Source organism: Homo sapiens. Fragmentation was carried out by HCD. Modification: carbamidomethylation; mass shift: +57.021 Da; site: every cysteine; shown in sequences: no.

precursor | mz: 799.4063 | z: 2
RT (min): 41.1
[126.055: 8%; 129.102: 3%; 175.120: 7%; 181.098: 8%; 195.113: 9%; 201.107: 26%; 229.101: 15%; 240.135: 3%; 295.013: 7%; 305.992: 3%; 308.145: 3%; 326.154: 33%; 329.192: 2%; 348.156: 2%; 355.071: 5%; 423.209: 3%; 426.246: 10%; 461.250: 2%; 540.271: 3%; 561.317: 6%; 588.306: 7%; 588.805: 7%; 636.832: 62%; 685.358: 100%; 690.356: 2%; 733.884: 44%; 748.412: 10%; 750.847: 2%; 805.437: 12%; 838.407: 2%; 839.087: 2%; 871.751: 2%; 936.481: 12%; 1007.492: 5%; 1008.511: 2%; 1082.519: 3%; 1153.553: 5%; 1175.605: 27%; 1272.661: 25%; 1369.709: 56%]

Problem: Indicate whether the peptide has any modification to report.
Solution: No, nothing to report.

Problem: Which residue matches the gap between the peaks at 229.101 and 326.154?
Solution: The step is 97.053; proline (P) has residue mass 97.053 and matches it.

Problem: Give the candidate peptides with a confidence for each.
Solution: MPPPPAAMGPPGAPPGR
Estimated probability: 99%

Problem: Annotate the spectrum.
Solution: 175.120 = y1 | 195.113 = int(PP) | 201.107 = a2 | 229.101 = b2 | 240.135 = int(PAA) | 308.145 = b3-18 | 326.154 = b3 | 329.192 = y3 | 423.209 = b4 | 426.246 = y4 | 588.306 = y13^2 | 588.805 = y13^2 iso1 | 636.832 = y14^2 | 685.358 = y15^2 | 733.884 = y16^2 | 748.412 = y8 | 805.437 = y9 | 936.481 = y10 | 1175.605 = y13 | 1272.661 = y14 | 1369.709 = y15

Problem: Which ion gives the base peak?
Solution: That's y15^2 at m/z 685.358, in other words the last 15 residues (PPPAAMGPPGAPPGR), charge 2+.

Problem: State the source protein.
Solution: Segment polarity protein dishevelled homolog DVL-3 (DVL3, Q92997), residues 669 to 685.

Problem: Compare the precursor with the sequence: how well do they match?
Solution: A theoretical m/z of 799.4025 puts the error at +4.7 ppm.

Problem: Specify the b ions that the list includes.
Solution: b2, b3 and b4.